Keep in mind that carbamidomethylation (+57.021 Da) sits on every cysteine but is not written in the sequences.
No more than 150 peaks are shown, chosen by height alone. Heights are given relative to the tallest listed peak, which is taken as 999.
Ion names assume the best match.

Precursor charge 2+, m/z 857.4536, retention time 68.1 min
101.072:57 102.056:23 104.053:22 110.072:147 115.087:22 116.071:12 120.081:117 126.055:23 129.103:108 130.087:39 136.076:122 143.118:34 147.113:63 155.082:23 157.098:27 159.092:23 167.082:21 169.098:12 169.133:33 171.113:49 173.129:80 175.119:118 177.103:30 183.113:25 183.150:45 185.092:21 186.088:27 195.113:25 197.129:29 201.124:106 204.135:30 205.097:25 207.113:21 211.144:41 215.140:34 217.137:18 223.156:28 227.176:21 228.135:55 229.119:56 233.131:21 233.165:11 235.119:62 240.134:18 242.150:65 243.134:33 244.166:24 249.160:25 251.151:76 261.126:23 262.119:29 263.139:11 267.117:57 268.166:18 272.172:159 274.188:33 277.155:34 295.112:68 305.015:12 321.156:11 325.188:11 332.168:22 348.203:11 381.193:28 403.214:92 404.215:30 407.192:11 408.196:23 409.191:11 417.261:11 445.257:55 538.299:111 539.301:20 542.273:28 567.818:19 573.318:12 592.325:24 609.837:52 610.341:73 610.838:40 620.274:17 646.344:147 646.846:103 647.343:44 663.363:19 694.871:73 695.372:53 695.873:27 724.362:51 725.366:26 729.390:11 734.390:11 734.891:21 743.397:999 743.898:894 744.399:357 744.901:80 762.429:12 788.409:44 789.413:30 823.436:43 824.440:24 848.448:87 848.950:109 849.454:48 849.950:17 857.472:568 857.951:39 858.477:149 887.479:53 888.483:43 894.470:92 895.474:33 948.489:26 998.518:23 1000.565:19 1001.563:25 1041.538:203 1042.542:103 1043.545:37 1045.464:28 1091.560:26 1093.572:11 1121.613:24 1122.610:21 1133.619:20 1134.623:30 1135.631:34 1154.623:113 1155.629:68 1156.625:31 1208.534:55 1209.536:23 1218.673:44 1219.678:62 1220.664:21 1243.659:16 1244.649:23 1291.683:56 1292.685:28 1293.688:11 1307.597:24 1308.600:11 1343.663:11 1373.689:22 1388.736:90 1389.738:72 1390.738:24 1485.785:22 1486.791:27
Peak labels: 175.119: y1 +R | 538.299: y4 +TVY | 724.362: y6 +AD | 823.436: y7 +V | 894.470: y8 +A | 1041.538: y9 +F | 1154.623: y10 +L | 1291.683: y11 +H | 646.344: y11 2+ | 1388.736: y12 +P | 694.871: y12 2+ | 1485.785: y13 +P | 743.397: y13 2+ | 229.119: b2 +EV | 321.156: y2-NH3 | 403.214: y7-H2O 2+ | 734.390: y13-H2O 2+ | 734.891: y13-NH3 2+ | 542.273: b5-H2O | 102.056: a1 | 201.124: a2 | 848.448: parent-H2O 2+ | 143.118: int. AV-CO | 169.133: int. VP-CO | 171.113: int. AV | 195.113: int. PP | 197.129: int. VP | 223.156: int. HL-CO | 235.119: int. PH | 242.150: int. AVA | 251.151: int. HL | 263.139: int. VY | 348.203: int. PHL | 445.257: int. PPHL | 592.325: int. PPHLF | 663.363: int. PPHLFA | 110.072: imm(H) | 120.081: imm(F) | 136.076: imm(Y) | 539.301: y4 isotope | 646.846: y11 2+ isotope | 647.343: y11 2+ 2nd isotope | 695.372: y12 2+ isotope | 695.873: y12 2+ 2nd isotope | 725.366: y6 isotope | 743.898: y13 2+ isotope | 744.399: y13 2+ 2nd isotope | 744.901: y13 2+ 3rd isotope | 824.440: y7 isotope | 848.950: parent-H2O 2+ isotope | 849.454: parent-H2O 2+ 2nd isotope | 849.950: parent-H2O 2+ 3rd isotope | 895.474: y8 isotope | 1042.542: y9 isotope | 1043.545: y9 2nd isotope | 1155.629: y10 isotope | 1156.625: y10 2nd isotope | 1292.685: y11 isotope | 1293.688: y11 2nd isotope | 1389.738: y12 isotope | 1390.738: y12 2nd isotope | 1486.791: y13 isotope
Potential peptides: {"EVPPHLFAVADTVYR": "99%"}
Molecular formula: C80H120N20O22 | Theoretical neutral mass: 1712.8886 Da | Protein match: Unconventional myosin-Ic (MYO1C, O00159) | Measured neutral mass: 1712.893 Da

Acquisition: This one is from Homo sapiens. The method of fragmentation was HCD.